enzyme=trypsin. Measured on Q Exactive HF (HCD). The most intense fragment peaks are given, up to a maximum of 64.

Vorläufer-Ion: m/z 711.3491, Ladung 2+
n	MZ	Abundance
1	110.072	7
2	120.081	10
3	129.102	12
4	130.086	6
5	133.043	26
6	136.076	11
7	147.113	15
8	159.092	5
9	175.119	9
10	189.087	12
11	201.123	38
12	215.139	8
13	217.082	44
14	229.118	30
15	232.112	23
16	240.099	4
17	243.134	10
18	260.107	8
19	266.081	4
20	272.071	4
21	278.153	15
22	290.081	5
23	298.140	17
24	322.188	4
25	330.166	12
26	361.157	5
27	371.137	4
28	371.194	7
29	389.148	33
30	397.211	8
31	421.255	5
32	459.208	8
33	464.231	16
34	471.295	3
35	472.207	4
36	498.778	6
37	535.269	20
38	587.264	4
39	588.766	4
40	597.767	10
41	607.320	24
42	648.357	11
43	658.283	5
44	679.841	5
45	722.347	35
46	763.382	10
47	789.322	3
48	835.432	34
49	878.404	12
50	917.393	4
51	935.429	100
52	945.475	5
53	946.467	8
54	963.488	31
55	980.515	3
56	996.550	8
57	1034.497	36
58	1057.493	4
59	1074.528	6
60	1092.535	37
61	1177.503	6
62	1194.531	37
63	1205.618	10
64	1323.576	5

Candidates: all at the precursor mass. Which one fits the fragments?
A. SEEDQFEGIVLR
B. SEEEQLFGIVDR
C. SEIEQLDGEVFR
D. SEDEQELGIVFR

Choose C, SEIEQLDGEVFR. b and y ion matches: 3 for A, 3 for B, 13 for C and 5 for D.

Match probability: 99%
Ion assignments: {"217.082": "b2", "1092.535": "y9", "722.347": "y6", "835.432": "y7", "963.488": "y8", "607.320": "y5", "189.087": "a2", "330.166": "b3", "1205.618": "y10", "120.081": "immonium F", "175.119": "y1", "946.467": "y8-17", "459.208": "b4", "371.194": "internal IEQ", "1074.528": "y9-18", "421.255": "y3", "945.475": "y8-18", "587.264": "b5", "322.188": "y2"}
Apparently also in the isolation window: VEC[+57.0215]VGDDIAWMK (2+, m/z 711.82): y1 147.113, b2 229.118, y2 278.153, b3 389.148, y3 464.231, y4 535.269, y5 648.357, y6 763.382, y7 878.404, y8 935.429, y9 1034.497, y10 1194.531, y11 1323.576